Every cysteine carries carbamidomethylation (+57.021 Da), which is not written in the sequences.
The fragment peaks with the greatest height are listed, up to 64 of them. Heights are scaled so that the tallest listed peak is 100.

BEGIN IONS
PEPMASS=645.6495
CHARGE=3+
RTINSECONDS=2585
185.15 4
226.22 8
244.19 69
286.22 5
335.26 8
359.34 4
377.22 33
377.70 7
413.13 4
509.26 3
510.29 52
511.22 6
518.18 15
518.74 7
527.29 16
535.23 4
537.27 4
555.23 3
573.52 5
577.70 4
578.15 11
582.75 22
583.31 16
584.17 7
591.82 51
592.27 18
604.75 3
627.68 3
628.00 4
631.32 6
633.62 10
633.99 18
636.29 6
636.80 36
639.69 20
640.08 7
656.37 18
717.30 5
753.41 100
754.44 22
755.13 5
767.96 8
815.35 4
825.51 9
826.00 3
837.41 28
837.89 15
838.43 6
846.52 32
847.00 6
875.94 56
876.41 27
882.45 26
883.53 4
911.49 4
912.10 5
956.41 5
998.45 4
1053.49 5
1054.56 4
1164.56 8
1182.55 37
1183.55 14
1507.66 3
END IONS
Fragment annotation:
y2 244.19
y3 359.34
y6 656.37
y7 753.41
y7++ 377.22
y8 882.45
y13++ 717.30
y14++ 767.96
y15++ 825.51
y16++ 875.94
y17++ 911.49
b2 185.15
b3 286.22
b10 1053.49
b10++ 527.29
b11 1182.55
b11++ 591.82
b16++ 846.52
y2-H2O 226.22
b6-H2O 555.23
b10-H2O++ 518.18
b11-H2O 1164.56
b11-H2O++ 582.75
b12-H2O++ 631.32
b16-H2O++ 837.41
p-H2O+++ 639.69
y7 isotope 754.44
y8 isotope 883.53
b10 isotope 1054.56
b11 isotope 1183.55
Candidate: LATDTAHQSQEPPSLDPK
Estimated probability: 99%
Next best: nothing close
PTMs: none | Chemical formula: C82H131N23O31 | Bond coverage: 10 of 17

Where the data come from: The specimen is from Prymnesium parvum. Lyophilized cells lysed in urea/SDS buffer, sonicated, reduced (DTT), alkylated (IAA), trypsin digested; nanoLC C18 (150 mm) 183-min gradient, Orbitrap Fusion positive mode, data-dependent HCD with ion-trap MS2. Experimental condition: strain: 12B1; material: lyophilized cell pellet; extract: tryptic peptides (urea/SDS lysate). The digest was prepared with trypsin. The spectra come from Orbitrap Fusion, and fragmentation was by CID. Fragment masses are of low resolution, good to about 0.5 m/z.